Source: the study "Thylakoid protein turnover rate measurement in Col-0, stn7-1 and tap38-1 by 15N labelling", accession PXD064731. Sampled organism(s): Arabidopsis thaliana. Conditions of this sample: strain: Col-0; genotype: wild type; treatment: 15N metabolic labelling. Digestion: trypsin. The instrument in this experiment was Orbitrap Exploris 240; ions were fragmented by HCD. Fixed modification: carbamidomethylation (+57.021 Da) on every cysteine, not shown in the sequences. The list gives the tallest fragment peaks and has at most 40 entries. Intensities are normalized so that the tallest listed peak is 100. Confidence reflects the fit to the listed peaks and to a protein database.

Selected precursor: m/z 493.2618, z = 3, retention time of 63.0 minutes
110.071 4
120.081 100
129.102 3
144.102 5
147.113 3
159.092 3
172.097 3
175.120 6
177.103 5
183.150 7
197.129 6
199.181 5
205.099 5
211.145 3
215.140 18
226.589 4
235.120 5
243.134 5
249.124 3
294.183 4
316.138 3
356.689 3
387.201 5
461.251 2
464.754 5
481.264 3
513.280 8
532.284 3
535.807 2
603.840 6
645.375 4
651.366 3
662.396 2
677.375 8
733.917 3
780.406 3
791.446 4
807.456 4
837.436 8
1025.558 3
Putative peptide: [Gln->pyro-Glu]-QIVHALFAEVPDR
How sure: 45%
Other candidates: none
Observed mass: 1476.764 Da
Peaks accounted for: [(110.071, "imm(H)"), (120.081, "imm(F)"), (175.120, "y1"), (197.129, "a2"), (387.201, "y3"), (461.251, "b4"), (464.754, "y8-H2O(2+)"), (532.284, "b5"), (645.375, "b6")]